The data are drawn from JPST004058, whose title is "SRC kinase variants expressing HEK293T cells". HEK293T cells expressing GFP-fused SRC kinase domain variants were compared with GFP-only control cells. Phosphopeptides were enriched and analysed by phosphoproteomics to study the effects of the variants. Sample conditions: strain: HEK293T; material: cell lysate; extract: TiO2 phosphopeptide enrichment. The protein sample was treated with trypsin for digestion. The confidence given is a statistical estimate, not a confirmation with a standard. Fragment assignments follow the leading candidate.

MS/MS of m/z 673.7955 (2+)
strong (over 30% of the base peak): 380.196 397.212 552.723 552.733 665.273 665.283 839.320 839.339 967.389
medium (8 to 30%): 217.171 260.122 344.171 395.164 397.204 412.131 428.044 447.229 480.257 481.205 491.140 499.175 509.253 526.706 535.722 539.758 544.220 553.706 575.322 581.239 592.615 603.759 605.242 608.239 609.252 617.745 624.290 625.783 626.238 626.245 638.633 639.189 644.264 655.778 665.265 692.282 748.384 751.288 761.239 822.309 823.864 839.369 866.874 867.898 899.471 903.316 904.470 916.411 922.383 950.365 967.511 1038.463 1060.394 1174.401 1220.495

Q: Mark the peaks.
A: 380.20 -> b3, 397.21 -> y3, 544.22 -> y8-NH3++, 552.73 -> y8++, 665.28 -> prec-NH3++, 751.29 -> b5, 839.34 -> y6, 967.39 -> y7

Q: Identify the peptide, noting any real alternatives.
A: LEHQY[+79.9663]AQSYK
Confidence: 98%

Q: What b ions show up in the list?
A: b3 and b5.

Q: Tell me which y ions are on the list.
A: y3, y6, y7 and y8.

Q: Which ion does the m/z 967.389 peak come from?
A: m/z 967.389, ion y7, the last 7 residues (QYAQSYK), charge 1+.

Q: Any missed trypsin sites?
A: No missed sites.